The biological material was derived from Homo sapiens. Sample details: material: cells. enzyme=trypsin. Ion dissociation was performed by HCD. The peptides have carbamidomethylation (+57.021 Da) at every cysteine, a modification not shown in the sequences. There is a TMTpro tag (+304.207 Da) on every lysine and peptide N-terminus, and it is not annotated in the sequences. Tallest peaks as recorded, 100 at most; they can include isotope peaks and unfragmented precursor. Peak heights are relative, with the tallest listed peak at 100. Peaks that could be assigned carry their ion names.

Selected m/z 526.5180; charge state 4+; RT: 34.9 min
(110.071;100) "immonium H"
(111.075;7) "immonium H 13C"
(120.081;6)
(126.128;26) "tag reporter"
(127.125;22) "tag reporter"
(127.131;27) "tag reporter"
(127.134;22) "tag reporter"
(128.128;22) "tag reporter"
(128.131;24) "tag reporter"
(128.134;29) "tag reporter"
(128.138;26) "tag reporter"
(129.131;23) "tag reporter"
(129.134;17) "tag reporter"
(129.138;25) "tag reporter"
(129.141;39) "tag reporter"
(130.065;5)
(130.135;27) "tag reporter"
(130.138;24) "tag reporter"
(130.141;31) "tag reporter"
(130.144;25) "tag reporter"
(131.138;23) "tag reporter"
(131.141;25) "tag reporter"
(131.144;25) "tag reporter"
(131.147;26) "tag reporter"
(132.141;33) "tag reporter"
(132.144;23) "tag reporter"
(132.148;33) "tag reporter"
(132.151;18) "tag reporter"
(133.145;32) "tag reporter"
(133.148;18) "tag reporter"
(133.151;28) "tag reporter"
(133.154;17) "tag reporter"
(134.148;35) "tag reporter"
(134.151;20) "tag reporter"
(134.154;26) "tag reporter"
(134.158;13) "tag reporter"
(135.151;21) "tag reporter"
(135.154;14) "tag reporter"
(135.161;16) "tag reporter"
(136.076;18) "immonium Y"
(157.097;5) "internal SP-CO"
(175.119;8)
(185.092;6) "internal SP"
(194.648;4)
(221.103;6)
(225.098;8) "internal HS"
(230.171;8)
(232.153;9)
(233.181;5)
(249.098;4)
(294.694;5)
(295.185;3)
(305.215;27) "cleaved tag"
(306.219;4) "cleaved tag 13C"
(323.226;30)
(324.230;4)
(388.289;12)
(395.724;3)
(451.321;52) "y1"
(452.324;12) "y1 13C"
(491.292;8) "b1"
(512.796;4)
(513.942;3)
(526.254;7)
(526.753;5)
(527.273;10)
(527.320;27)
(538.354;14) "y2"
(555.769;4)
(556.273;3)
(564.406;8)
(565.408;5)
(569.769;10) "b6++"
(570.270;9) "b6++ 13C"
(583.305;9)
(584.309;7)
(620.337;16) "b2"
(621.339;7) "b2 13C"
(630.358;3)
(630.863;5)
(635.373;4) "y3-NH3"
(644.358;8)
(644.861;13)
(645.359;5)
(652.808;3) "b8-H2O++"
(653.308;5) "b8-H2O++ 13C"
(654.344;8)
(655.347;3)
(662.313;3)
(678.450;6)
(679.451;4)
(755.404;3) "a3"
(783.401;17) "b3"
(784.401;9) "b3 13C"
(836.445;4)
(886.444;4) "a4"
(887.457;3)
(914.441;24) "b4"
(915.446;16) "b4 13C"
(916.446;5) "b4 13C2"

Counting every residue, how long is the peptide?
It contains 12 residues.

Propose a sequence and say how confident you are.
WEYMHSPSENSK (99%)